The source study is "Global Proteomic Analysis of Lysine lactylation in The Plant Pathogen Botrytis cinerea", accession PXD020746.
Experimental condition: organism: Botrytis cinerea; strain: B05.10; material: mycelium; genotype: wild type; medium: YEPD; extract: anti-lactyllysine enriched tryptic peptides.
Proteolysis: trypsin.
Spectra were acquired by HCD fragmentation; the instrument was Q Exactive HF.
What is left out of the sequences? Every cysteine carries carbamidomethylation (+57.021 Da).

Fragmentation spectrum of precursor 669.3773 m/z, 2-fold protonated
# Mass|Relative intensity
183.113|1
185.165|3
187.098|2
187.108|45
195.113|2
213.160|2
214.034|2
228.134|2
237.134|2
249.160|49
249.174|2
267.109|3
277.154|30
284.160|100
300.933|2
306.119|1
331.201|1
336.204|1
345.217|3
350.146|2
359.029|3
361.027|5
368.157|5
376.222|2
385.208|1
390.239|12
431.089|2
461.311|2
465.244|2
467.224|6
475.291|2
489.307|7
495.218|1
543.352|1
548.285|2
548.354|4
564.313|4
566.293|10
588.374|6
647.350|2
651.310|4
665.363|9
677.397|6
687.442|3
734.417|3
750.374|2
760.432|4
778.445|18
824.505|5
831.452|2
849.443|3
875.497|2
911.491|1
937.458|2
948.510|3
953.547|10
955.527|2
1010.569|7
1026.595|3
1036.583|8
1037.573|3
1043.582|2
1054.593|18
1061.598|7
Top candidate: YILVVVHETPPA 99%
Mods: none
Matched intensity: 75%
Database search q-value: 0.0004
Order taken from the database: Y1-I2, P11-A12
Fragment ions: y2 (187.108), y3 (284.160), y4 (385.208), y6 (651.310), y7 (750.374), y8 (849.443), y9 (948.510), y10 (1061.598), b2 (277.154), b3 (390.239), b4 (489.307), b5 (588.374), b6 (687.442), b7 (824.505), b8 (953.547), b9 (1054.593), y10-H2O (1043.582), b9-H2O (1036.583), a2 (249.160), a4 (461.311), a9 (1026.595), internal LV-CO (185.165), internal PP (195.113), internal LV (213.160), internal VH (237.134), internal HE (267.109), internal VVH (336.204), internal HET-H2O (350.146), internal HET (368.157), internal VVHE (465.244), internal VHET (467.224)